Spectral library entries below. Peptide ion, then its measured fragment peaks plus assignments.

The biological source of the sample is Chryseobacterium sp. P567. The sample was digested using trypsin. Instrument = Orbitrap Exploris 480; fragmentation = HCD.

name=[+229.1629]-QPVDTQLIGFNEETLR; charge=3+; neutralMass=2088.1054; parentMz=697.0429
[110.071:18]
[119.081:54]
[119.841:16]
[120.081:151] (imm. F)
[136.076:20]
[158.092:26] (y1-NH3)
[169.133:27] (int PV-CO)
[171.076:14]
[171.113:14] (int IG)
[175.119:173] (y1)
[177.102:47] (int GF-CO)
[187.144:14]
[189.087:40] (int DT-CO)
[197.129:25] (int PV)
[199.071:91] (int DT-H2O)
[199.180:51] (int LI-CO)
[202.078:103]
[205.097:22] (int GF)
[205.634:17]
[212.103:48] (int TQ-H2O)
[214.155:13]
[216.098:28] (int NE-CO)
[217.082:65] (int DT)
[227.176:15] (int LI)
[228.144:22]
[230.113:109] (int TQ)
[230.170:68] (tag ion)
[234.109:16]
[244.093:43] (int NE)
[255.168:25]
[262.118:22] (int FN)
[263.681:313]
[271.177:26] (y2-NH3)
[277.679:124]
[288.203:37] (y2)
[312.155:41] (int PVD)
[319.140:17] (int GFN)
[327.130:44] (int DTQ-H2O)
[330.234:45] (a1)
[335.192:50]
[345.141:39] (int DTQ)
[358.229:465] (b1)
[362.713:21]
[363.209:17]
[371.719:19]
[372.222:24] (y3-NH3)
[373.136:19] (int NEE)
[376.275:22]
[376.711:121]
[385.224:120]
[385.717:147]
[389.251:103] (y3)
[394.230:19]
[395.192:20]
[430.229:13]
[440.740:113]
[448.183:18] (int GFNE)
[449.746:21]
[455.282:35] (b2)
[474.771:14]
[500.282:17] (y4-H2O)
[506.287:41]
[518.293:107] (y4)
[526.354:42] (a3)
[541.262:32] (int PVDTQ)
[554.350:390] (b3)
[620.397:32]
[629.328:24] (y5-H2O)
[647.335:92] (y5)
[668.378:24]
[669.377:610] (b4)
[678.271:13]
[726.398:19]
[742.427:16] (a5)
[744.353:40] (y6-NH3)
[745.340:18]
[752.414:111] (b5-H2O)
[761.378:178] (y6)
[769.441:16]
[770.424:191] (b5)
[773.347:14]
[787.451:56]
[854.455:25]
[870.487:107] (a6)
[880.471:63] (b6-H2O)
[898.482:715] (b6)
[908.446:189] (y7)
[921.442:21]
[930.430:17]
[947.456:21] (y8-H2O)
[948.443:62] (y8-NH3)
[965.467:1000] (y8)
[983.572:39] (a7)
[994.541:15] (b7-NH3)
[1011.566:224] (b7)
[1060.540:16] (y9-H2O)
[1061.529:29] (y9-NH3)
[1078.552:374] (y9)
[1124.644:13] (b8)
[1191.636:115] (y10)
$$$$
Probability: 0.99

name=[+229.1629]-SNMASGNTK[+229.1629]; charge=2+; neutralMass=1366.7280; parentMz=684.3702
[134.403:21]
[134.514:43]
[134.625:30]
[134.737:34]
[134.848:27]
[155.126:17]
[156.123:18]
[158.129:16]
[158.136:13]
[173.149:79]
[175.156:71]
[186.153:36]
[188.160:75]
[202.078:199]
[229.167:19]
[230.170:1000] (tag ion)
[287.191:16]
[289.208:109] (a1)
[317.202:247] (b1)
[330.270:22]
[334.229:34]
[376.276:311] (y1)
[403.250:81] (a2)
[413.235:21] (b2-H2O)
[431.245:336] (b2)
[459.313:22] (y2-H2O)
[477.323:181] (y2)
[486.289:28]
[534.290:250] (a3)
[557.312:14]
[561.279:20]
[562.285:360] (b3)
[569.789:16]
[574.340:29] (y3-NH3)
[578.294:14]
[591.365:104] (y3)
[605.327:98] (a4)
[605.808:17]
[606.312:21]
[633.322:339] (b4)
[648.387:266] (y4)
[650.332:14]
[653.356:15]
[653.847:18]
[660.851:15]
[661.368:17]
[661.861:23]
[662.359:133]
[666.360:25]
[666.853:38]
[669.367:45]
[675.366:398] (parent-H2O(2+))
[675.859:552] (parent-NH3(2+))
[692.360:31] (a5)
[717.410:16] (y5-H2O)
[718.391:15] (y5-NH3)
[720.354:200] (b5)
[735.419:444] (y5)
[759.364:15] (b6-H2O)
[777.376:102] (b6)
[788.443:17] (y6-H2O)
[794.403:39]
[806.455:412] (y6)
[816.440:18]
[863.427:37] (a7)
[891.417:232] (b7)
[937.496:182] (y7)
[947.475:20]
[948.456:41]
[964.469:46] (a8)
[974.454:22] (b8-H2O)
[992.465:139] (b8)
[1010.476:182]
[1017.481:17]
[1033.526:16] (y8-H2O)
[1034.510:39] (y8-NH3)
[1051.540:237] (y8)
[1053.484:29]
[1057.500:22]
[1059.502:15]
[1120.564:30]
[1121.547:34]
[1138.571:334]
[1146.573:14]
[1165.051:15]
[1166.588:22]
[1168.601:20]
[1174.588:19]
[1175.573:31]
[1177.579:31]
[1180.583:27]
[1182.589:21]
[1191.595:29]
[1192.591:113]
[1193.588:161]
[1195.593:140]
[1209.608:428]
[1210.608:978]
[1212.617:817]
[1213.800:17]
$$$$
Probability: 0.99